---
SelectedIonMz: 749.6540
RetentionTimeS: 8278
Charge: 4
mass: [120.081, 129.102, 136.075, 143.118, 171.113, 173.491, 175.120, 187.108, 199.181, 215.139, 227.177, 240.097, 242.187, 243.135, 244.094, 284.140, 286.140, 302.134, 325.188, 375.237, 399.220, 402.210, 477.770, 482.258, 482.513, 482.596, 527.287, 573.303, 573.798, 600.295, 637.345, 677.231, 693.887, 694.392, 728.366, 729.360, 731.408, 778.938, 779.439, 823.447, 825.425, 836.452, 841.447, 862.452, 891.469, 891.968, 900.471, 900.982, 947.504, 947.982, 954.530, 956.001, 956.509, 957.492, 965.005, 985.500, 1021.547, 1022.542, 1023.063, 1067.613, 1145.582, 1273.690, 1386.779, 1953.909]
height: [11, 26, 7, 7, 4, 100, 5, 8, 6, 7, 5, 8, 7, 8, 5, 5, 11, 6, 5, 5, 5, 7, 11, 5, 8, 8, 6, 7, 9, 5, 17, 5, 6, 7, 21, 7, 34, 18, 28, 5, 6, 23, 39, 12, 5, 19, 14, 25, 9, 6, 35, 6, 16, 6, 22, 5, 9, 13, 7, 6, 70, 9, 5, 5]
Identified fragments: y_1 = 175.12, y_3 = 375.24, y_7 = 731.41, y_8 = 862.45, y_10 = 1145.58, y_10++ = 573.30, y_11 = 1273.69, y_11++ = 637.35, y_12 = 1386.78, y_12++ = 693.89, y_14++ = 778.94, y_15++ = 836.45, y_16++ = 900.47, y_17++ = 965.01, y_18++ = 1021.55, b_2 = 171.11, b_3 = 286.14, b_5 = 600.30, b_7 = 728.37, b_8 = 841.45, b_9 = 954.53, b_9++ = 477.77, b_10 = 1067.61, y_16-H2O++ = 891.47, y_16-NH3++ = 891.97, y_17-H2O++ = 956.00, b_8-H2O = 823.45, a_2 = 143.12, int LL-CO = 199.18, int LE-CO = 215.14, int LL = 227.18, int IK = 242.19, int LE = 243.14, int QD = 244.09, int PW = 284.14, int DK(cm) = 302.13, y_12++ isotope = 694.39, y_14++ isotope = 779.44
Possible identities:
  GIDK(cm)QGALLLEQDGIIKPWMGGEISLR	0.70

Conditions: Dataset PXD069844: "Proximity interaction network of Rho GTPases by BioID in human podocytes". The sample comes from Homo sapiens. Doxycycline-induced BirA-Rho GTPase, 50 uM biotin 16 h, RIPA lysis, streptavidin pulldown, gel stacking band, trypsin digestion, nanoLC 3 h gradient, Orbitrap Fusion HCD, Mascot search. Digested with trypsin. MS instrument: Orbitrap Fusion.